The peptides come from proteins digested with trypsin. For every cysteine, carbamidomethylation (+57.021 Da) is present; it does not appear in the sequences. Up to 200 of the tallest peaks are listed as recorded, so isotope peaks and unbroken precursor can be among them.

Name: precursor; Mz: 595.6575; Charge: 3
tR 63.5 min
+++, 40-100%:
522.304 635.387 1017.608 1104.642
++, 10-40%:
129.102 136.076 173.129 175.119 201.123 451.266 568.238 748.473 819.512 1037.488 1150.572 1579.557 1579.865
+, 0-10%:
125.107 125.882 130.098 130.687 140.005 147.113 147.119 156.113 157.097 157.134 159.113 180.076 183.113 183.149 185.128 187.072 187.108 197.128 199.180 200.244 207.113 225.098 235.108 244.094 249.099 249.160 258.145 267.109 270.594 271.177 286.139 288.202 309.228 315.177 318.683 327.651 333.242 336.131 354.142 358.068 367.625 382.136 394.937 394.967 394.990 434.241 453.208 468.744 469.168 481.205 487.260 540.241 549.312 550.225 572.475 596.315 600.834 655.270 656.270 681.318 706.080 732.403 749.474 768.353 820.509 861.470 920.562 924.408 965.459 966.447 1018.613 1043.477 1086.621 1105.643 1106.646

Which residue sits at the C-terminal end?
R (arginine).

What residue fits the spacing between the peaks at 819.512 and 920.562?
It works out to 101.050, which fits threonine (T) (residue mass 101.048).

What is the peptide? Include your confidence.
LSVDEHSPTALLAYLR, 99%

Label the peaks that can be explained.
y1: 175.119
y2: 288.202
y3: 451.266
y4: 522.304
y5: 635.387
y6: 748.473
y7: 819.512
y8: 920.562
y9: 1017.608
y10: 1104.642
b2: 201.123
b6: 681.318
b7: 768.353
b9: 966.447
b10: 1037.488
b11: 1150.572
y2-NH3: 271.177
y3-NH3: 434.241
y10-H2O: 1086.621
b2-H2O: 183.113
a2: 173.129
internal AL-CO: 157.134
internal SV-CO: 159.113
internal AL: 185.128
internal SV: 187.108
internal AY-CO: 207.113
internal HS: 225.098
internal AY: 235.108
internal EH-H2O: 249.099
internal EH: 267.109
internal SPT: 286.139
internal EHS-H2O: 336.131
internal EHS: 354.142
internal DEH: 382.136
internal DEHS: 469.168
internal VDEH: 481.205
Imm-Y: 136.076
y6 M+1: 749.474
y7 M+1: 820.509
y9 M+1: 1018.613
y10 M+1: 1105.643
y10 M+2: 1106.646

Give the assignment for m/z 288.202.
m/z 288.202 is labelled y2, which refers to the last 2 residues (LR), charge 1+.